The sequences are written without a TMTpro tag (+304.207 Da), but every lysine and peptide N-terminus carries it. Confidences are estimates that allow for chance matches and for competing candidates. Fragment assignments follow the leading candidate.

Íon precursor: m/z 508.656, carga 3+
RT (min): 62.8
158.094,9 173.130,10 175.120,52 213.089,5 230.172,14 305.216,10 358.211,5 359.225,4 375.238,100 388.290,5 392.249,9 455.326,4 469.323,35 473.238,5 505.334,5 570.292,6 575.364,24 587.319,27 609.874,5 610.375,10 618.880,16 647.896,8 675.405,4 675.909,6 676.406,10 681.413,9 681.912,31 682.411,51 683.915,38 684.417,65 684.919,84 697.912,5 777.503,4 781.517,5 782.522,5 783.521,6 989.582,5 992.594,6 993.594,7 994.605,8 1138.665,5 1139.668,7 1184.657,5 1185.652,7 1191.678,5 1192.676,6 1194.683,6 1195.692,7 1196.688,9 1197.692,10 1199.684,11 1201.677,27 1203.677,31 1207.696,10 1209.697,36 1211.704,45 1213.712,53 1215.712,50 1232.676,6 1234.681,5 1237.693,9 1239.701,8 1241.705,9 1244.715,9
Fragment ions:
- y1, 175.12
- y3, 375.24
- y5, 587.32
- b1, 392.25
- b2, 505.33
- b3++, 469.32
- b5++, 575.36
- b6++, 618.88
- y1-NH3, 158.09
- y3-NH3, 358.21
- y4-NH3, 473.24
- y5-NH3, 570.29
- b6-H2O++, 609.87
- cleaved tag, 305.22
Peptide call: SLKPDSIR
Estimated probability: 0.99
Modified residues: only the fixed ones
Formula: C55[13C]14H120N14[15N]4O19
Explained intensity: 28%
Observed mass: 1522.946 Da
Order not shown by the fragments: P4-D5

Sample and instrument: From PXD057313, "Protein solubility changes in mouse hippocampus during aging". Source species: Mus musculus. The protease here was trypsin. Instrument = Orbitrap Exploris 480; fragmentation = HCD.